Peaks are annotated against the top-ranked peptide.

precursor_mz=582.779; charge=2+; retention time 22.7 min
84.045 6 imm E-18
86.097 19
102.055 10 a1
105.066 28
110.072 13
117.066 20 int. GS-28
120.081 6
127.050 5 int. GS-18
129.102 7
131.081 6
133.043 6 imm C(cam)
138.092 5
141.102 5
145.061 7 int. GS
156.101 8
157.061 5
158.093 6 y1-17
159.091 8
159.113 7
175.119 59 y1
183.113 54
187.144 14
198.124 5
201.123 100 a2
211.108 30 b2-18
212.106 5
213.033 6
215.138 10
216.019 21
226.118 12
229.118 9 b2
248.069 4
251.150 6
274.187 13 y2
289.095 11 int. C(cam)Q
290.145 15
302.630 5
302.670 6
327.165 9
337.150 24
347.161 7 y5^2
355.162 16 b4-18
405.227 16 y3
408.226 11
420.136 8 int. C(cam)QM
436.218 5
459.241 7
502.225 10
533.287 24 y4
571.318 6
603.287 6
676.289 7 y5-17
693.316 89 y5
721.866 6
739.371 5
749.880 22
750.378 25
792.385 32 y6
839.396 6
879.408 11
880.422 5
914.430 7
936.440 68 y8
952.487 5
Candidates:
- EVGSVC(cam)QMVR 0.99
Modifications: carbamidomethylation on C6
Molecular formula: C46H81N15O16S2
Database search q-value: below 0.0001
Measured neutral mass: 1163.543 Da
Residues whose order the peaks leave open: E1-V2, G3-S4

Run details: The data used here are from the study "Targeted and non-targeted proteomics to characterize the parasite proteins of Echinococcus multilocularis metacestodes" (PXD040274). organism=Echinococcus multilocularis. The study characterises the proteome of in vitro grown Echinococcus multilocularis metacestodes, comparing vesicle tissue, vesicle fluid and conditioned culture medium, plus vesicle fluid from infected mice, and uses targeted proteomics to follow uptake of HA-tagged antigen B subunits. Sample details: material: metacestode vesicle tissue; method: nanoLC C18, Q Exactive, data-dependent label-free. Proteolytic enzyme: trypsin. Fragmentation: HCD.